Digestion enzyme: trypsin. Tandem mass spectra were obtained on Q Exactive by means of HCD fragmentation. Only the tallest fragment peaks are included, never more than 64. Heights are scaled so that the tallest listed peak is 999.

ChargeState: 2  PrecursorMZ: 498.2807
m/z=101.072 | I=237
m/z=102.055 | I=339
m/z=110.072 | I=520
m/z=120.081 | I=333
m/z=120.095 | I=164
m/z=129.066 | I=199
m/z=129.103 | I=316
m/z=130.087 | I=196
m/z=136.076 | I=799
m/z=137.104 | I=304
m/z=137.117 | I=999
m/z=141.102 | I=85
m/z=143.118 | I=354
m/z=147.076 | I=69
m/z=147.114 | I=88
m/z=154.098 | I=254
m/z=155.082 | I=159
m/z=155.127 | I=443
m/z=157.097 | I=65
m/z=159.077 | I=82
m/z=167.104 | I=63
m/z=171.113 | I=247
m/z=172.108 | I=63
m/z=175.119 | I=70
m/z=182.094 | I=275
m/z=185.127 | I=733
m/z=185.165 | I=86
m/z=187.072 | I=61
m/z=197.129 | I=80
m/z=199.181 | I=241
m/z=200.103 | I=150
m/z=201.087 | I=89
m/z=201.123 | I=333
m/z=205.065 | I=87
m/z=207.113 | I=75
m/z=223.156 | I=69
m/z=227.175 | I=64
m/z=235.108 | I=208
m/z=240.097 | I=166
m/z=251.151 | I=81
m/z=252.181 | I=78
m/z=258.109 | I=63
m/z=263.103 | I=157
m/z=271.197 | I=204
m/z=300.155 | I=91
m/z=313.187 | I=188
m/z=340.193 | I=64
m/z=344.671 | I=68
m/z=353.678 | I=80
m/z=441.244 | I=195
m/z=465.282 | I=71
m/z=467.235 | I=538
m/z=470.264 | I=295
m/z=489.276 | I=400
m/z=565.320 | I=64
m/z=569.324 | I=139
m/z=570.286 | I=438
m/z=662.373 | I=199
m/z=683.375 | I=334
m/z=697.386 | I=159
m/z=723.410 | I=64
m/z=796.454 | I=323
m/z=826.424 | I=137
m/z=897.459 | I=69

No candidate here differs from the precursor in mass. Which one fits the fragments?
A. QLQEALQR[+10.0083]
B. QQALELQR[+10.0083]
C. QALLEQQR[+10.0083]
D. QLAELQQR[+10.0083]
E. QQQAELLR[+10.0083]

Result: C, QALLEQQR[+10.0083]. The matched b and y ions number 4 for A, 5 for B, 7 for C, 4 for D and 1 for E.

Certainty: 0.99
Identified fragments:
- a1, 101.072
- Imm-E, 102.055
- a2, 172.108
- b2-H2O, 182.094
- y1, 185.127
- b2, 200.103
- b3, 313.187
- y3, 441.244
- p-H2O^2, 489.276
- y4, 570.286
- b6, 683.375
- y6, 796.454